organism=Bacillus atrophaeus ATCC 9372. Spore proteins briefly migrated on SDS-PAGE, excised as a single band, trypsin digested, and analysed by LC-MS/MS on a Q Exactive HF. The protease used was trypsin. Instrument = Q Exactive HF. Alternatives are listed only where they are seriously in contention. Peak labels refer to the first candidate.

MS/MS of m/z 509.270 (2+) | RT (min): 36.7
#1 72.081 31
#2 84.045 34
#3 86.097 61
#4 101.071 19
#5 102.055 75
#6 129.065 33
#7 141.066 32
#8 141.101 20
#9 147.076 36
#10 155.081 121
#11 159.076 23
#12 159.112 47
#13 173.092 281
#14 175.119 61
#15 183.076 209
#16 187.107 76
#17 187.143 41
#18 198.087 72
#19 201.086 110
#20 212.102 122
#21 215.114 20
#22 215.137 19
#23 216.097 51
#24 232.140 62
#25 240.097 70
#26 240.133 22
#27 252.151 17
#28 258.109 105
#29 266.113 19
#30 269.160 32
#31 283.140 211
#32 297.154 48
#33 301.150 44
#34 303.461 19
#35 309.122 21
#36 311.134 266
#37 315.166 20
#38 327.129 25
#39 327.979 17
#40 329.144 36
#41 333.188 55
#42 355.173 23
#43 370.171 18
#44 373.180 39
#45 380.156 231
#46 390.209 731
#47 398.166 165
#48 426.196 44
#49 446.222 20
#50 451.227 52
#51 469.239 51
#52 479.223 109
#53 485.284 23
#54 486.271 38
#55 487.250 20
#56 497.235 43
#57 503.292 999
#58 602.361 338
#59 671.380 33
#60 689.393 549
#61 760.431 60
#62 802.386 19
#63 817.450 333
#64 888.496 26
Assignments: 72.081 -> immonium V, 84.045 -> immonium E-H2O, 86.097 -> immonium L/I, 101.071 -> internal-AG-CO, 102.055 -> a(1), 129.065 -> internal-AG, 141.066 -> internal-AS-H2O, 159.076 -> internal-AS, 159.112 -> internal-SV-CO, 173.092 -> a(2), 175.119 -> y(1), 183.076 -> b(2)-H2O, 187.107 -> internal-SV, 198.087 -> internal-GAS-H2O, 201.086 -> b(2), 215.114 -> y(2)-NH3, 216.097 -> internal-GAS, 232.140 -> y(2), 240.097 -> b(3)-H2O, 252.151 -> y(5)²⁺, 258.109 -> b(3), 301.150 -> a(4), 311.134 -> b(4)-H2O, 315.166 -> internal-GASV, 329.144 -> b(4), 333.188 -> y(3), 373.180 -> y(4)-NH3, 390.209 -> y(4), 398.166 -> b(5)-H2O, 485.284 -> y(5)-H2O, 486.271 -> y(5)-NH3, 497.235 -> b(6)-H2O, 503.292 -> y(5), 602.361 -> y(6), 671.380 -> y(7)-H2O, 689.393 -> y(7), 760.431 -> y(8), 817.450 -> y(9), 888.496 -> y(10)
Suggested sequence: EAGASVIGTGR - firm
Mods: none
Molecular formula: C41H72N14O16
Calculated mass: 1016.5251 Da
Protein: NADP-dependent malic enzyme (Conversion of malate into pyruvate) (BATR1942_12395, A0ABN3ZC88)
Species: Bacillus atrophaeus
Observed mass: 1016.525 Da
Residues whose order the peaks leave open: none